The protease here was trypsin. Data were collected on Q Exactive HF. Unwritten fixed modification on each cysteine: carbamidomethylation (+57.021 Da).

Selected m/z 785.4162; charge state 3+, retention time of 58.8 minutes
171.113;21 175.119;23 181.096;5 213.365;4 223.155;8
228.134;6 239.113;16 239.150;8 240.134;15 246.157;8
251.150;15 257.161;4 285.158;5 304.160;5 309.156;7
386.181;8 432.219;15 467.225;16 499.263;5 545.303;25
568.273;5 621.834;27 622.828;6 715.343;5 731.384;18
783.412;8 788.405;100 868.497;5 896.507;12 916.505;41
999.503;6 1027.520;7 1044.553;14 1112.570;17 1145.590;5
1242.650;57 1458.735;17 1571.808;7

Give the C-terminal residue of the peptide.
Arginine [R].

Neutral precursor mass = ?
That works out to 2353.227 Da: (m/z − 1.00728) × 3.

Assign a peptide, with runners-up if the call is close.
* IGVQFTHITDPTQKGWIQER (secure, 99%)

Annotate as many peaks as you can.
b_2 = 171.113; y_1 = 175.119; int HI-CO = 223.155; int VQ = 228.134; int TH = 239.113; int HI = 251.150; int QK = 257.161; int GVQ = 285.158; y_2 = 304.160; int FTH = 386.181; y_3 = 432.219; int HITD = 467.225; int FTHI = 499.263; b_5 = 545.303; y_10²⁺ = 621.834; y_5 = 731.384; b_7 = 783.412; y_6 = 788.405; a_8 = 868.497; b_8 = 896.507; y_7 = 916.505; y_8-NH3 = 1027.520; y_8 = 1044.553; b_10 = 1112.570; y_9 = 1145.590; y_10 = 1242.650; y_12 = 1458.735; y_13 = 1571.808

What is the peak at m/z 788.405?
Ion y_6 is the peak at m/z 788.405: the last 6 residues (GWIQER), charge 1+.

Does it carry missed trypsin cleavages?
1 skipped, after K14.

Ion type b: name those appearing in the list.
b2, b5, b7, b8 and b10.